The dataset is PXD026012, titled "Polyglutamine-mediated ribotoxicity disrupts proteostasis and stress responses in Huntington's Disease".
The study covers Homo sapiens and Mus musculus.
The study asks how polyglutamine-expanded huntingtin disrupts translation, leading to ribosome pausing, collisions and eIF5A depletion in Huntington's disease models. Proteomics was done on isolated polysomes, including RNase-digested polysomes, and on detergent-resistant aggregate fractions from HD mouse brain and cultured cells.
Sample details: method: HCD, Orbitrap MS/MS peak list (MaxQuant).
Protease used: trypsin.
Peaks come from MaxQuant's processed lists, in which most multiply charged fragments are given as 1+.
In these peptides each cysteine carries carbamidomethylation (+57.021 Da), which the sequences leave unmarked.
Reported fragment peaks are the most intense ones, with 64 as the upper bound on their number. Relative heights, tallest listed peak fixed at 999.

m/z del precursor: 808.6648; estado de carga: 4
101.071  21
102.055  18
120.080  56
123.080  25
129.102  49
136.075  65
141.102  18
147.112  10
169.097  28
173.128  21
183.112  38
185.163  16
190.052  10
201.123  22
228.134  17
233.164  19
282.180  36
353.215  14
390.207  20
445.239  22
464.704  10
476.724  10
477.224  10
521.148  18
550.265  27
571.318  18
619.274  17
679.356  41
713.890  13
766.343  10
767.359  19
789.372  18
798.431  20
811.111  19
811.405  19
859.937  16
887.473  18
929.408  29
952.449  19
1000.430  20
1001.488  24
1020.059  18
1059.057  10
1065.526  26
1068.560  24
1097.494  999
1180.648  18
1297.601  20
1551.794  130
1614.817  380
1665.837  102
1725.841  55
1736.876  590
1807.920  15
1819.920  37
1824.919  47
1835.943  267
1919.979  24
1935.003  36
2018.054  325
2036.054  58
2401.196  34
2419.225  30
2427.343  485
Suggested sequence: M(ox)KEIAEAYLGKTVTNAVVTVPAYFNDSQR
Confidence in the match: high, 98%
Alternative assignments: n/a
Mods: oxidation on M1; Molecular formula: C143H227N37O46S; Theoretical neutral mass: 3230.6282 Da; Explained intensity: 66%; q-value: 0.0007; Measured neutral mass: 3230.630 Da; Order not shown by the fragments: M1-A7, G10-T14, N25-D26, S27-R29
Annotation: [(390.207, "y3"), (619.274, "y5"), (766.343, "y6"), (929.408, "y7"), (1000.430, "y8"), (1097.494, "y9"), (1297.601, "y11"), (789.372, "b7"), (952.449, "b8"), (476.724, "b8++"), (1065.526, "b9"), (1551.794, "b14"), (1665.837, "b15"), (1736.876, "b16"), (1835.943, "b17"), (1935.003, "b18"), (2036.054, "b19"), (679.356, "b19+++"), (859.937, "b16-H2O++"), (2018.054, "b19-H2O"), (1059.057, "b20-H2O++"), (141.102, "internal-PA-CO"), (169.097, "internal-PA"), (173.128, "internal-TV-CO"), (183.112, "internal-TV-H2O"), (201.123, "internal-TV"), (101.071, "imm. Q"), (102.055, "imm. E"), (120.080, "imm. F"), (136.075, "imm. Y"), (477.224, "b8++ M+1")]